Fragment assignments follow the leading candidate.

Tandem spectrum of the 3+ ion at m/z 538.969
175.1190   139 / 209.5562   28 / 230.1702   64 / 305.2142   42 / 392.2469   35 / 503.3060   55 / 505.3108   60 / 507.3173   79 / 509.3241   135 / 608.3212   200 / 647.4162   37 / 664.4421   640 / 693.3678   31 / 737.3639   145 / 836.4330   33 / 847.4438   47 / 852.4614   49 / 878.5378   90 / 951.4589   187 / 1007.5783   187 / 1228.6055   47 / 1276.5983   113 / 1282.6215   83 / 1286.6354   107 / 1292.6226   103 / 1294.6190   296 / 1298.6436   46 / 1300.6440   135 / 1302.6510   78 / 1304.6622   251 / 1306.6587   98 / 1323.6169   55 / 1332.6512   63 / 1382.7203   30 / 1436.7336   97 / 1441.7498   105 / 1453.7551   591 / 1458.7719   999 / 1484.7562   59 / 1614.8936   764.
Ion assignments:
175.1190 y1
664.4421 y3
878.5378 y5
1007.5783 y6
392.2469 b1
608.3212 b3
737.3639 b4
836.4330 b5
951.4589 b6
647.4162 y3-NH3
1614.8936 p
305.2142 whole tag
Peptide call: [TMTpro]-STDEVDGK[TMTpro]R (confidence 99%)
Theoretical neutral mass: 1613.8870 Da | Share of listed intensity explained: 39% | Backbone bonds with an ion: 6 of 8 | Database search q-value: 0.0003 | Protein match: Spectrin beta chain (LOC103066834, A0A9F2N7W4) | Residues: 1452-1460 | Observed mass: 1613.885 Da

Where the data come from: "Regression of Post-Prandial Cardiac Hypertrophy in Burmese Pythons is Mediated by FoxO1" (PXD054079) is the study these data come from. Source species: Python bivittatus. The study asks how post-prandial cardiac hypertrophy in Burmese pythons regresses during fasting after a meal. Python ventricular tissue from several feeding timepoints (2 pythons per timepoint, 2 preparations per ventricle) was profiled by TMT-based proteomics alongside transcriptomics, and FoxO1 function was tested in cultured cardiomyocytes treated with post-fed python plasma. The sample: material: heart ventricle tissue; mixed: pooled feeding timepoints (TMT multiplex). Enzymatic digestion was performed using trypsin. The instrument in this experiment was Q Exactive HF-X. Where isotope peaks gave a fragment's charge, it was converted to its singly charged m/z.